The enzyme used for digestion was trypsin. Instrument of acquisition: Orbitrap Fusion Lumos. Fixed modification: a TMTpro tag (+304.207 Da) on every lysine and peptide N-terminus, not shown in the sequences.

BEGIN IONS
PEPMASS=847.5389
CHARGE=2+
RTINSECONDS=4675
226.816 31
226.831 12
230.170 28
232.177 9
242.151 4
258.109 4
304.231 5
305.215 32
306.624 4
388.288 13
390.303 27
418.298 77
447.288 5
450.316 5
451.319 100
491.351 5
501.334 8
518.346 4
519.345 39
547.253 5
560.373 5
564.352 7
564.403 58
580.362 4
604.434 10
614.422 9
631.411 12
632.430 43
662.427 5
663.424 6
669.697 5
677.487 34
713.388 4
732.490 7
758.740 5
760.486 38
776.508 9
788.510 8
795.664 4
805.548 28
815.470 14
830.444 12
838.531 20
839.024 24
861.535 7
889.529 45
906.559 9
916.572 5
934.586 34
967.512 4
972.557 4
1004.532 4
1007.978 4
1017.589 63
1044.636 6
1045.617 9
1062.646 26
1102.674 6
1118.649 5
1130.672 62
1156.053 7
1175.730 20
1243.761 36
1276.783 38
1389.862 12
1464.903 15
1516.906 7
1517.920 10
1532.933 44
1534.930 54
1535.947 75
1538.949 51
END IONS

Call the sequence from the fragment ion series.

With a charge of 2+, the precursor at m/z 847.5389 amounts to 1693.063 Da as a neutral molecule.

Reading the y ions from the C-terminus, with water plus a proton (19.018) as the start:
y1 451.319: +432.301 = K(+304.21)
y2 564.403: +113.084 = L/I
y3 677.487: +113.084 = L/I
y4 805.548: +128.061 = Q
y5 934.586: +129.038 = E
y6 1062.646: +128.060 = Q
y7 1175.730: +113.084 = L/I
y8 1276.783: +101.053 = T
End of the y ladder to MH+: 417.29 = L/I with the terminal +304.21

b series, read from the N-terminus, beginning at a proton (1.007):
b1 418.298: +417.291 = L/I with the terminal +304.21
b2 519.345: +101.047 = T
b3 632.430: +113.085 = L/I
b4 760.486: +128.056 = Q
b5 889.529: +129.043 = E
b6 1017.589: +128.060 = Q
b7 1130.672: +113.083 = L/I
b8 1243.761: +113.089 = L/I
Last b ion to whole peptide (MH+, less water): 432.30 = K(+304.21)

The spectrum matches LTLQEQLLK, whose calculated mass is 1693.064 Da. The ladders do not distinguish L from I.

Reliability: 0.99
Assigned peaks:
| m/z | ion |
|---|---|
| 242.151 | int. LQ |
| 258.109 | int. QE |
| 305.215 | intact tag |
| 390.303 | a1 |
| 418.298 | b1 |
| 451.319 | y1 |
| 491.351 | a2 |
| 501.334 | b2-H2O |
| 519.345 | b2 |
| 564.403 | y2 |
| 604.434 | a3 |
| 614.422 | b3-H2O |
| 632.430 | b3 |
| 677.487 | y3 |
| 732.490 | a4 |
| 760.486 | b4 |
| 805.548 | y4 |
| 838.531 | precursor-H2O^2 |
| 839.024 | precursor-NH3^2 |
| 861.535 | a5 |
| 889.529 | b5 |
| 916.572 | y5-H2O |
| 934.586 | y5 |
| 1017.589 | b6 |
| 1044.636 | y6-H2O |
| 1045.617 | y6-NH3 |
| 1062.646 | y6 |
| 1102.674 | a7 |
| 1130.672 | b7 |
| 1175.730 | y7 |
| 1243.761 | b8 |
| 1276.783 | y8 |